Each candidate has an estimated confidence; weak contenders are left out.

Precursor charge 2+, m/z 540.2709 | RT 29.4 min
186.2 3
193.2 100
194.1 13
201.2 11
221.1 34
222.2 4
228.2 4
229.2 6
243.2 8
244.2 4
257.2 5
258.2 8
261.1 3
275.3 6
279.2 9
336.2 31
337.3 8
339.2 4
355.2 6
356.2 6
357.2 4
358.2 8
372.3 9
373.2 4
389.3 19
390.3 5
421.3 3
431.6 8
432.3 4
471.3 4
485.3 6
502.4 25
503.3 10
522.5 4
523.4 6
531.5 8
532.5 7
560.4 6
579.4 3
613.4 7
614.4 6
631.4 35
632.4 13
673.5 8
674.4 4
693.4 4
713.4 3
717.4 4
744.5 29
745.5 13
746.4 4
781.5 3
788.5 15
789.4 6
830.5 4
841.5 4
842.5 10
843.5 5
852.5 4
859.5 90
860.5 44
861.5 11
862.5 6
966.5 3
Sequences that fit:
1) GYDLELNQK | 99%
Modified residues: none
Formula: C47H74N12O17
Precursor error: -2.1 ppm
Matched intensity: 73%
Bonds covered: 6 of 8
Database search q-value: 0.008
Neutral mass: 1078.527 Da
Order not shown by the fragments: G1-Y2, Q8-K9
Ion assignments:
| m/z | ion |
|---|---|
| 193.2 | a2 |
| 221.1 | b2 |
| 257.2 | y2-H2O |
| 258.2 | y2-NH3 |
| 275.3 | y2 |
| 336.2 | b3 |
| 372.3 | y3-NH3 |
| 389.3 | y3 |
| 390.3 | y3 isotope |
| 485.3 | y4-NH3 |
| 502.4 | y4 |
| 503.3 | y4 isotope |
| 560.4 | b5-H2O |
| 613.4 | y5-H2O |
| 631.4 | y5 |
| 632.4 | y5 isotope |
| 673.5 | b6-H2O |
| 674.4 | b6-H2O isotope |
| 744.5 | y6 |
| 745.5 | y6 isotope |
| 788.5 | b7-NH3 |
| 789.4 | b7-NH3 isotope |
| 841.5 | y7-H2O |
| 842.5 | y7-NH3 |
| 843.5 | y7-NH3 isotope |
| 859.5 | y7 |
| 860.5 | y7 isotope |

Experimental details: Sample details: organism: enrichment culture (Acetobacterium wieringae and Comamonas sp.); material: cells; medium: H2/bicarbonate minimal medium; treatment: no isoprene; time: 10 days. The digesting enzyme was trypsin. Acquisition: HCD on Orbitrap Fusion Lumos. Low-resolution MS/MS; allow 0.5 m/z on fragment masses.